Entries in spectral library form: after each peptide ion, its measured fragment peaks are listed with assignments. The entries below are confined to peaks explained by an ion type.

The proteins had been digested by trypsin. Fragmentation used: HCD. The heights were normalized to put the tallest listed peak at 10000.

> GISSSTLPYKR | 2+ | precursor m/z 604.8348
<pre>
#1 136.076|590 [imm. Y]
#2 143.118|10000 [a2]
#3 161.092|589 [int ST-28]
#4 171.076|492 [int ST-18]
#5 171.113|3364 [b2]
#6 175.072|751 [int SS]
#7 175.118|2313 [y1]
#8 189.087|1064 [int ST]
#9 240.135|645 [b3-18]
#10 258.144|1418 [b3]
#11 389.220|470 [int PYK]
#12 414.201|591 [b5-18]
#13 432.755|684 [y7(2+)]
#14 519.782|1346 [y9(2+)]
#15 546.305|740 [y4-17]
#16 563.329|6724 [y4]
#17 676.414|1726 [y5]
#18 777.459|2769 [y6]
#19 864.493|4094 [y7]
#20 951.529|3035 [y8]
#21 1038.557|6084 [y9]
</pre>
Reliability: 99%

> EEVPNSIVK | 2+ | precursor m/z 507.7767
<pre>
#1 129.102|9640 [y1-18]
#2 130.086|2818 [y1-17]
#3 147.112|5360 [y1]
#4 231.097|2983 [a2]
#5 241.082|2998 [b2-18]
#6 259.091|4427 [b2]
#7 299.137|1973 [int PNS]
#8 329.200|5090 [y6(2+)]
#9 412.220|1960 [int PNSI]
#10 446.297|1262 [y4]
#11 560.346|1013 [y5]
#12 657.389|10000 [y6]
#13 756.452|1945 [y7]
#14 885.508|1993 [y8]
</pre>
Reliability: 99%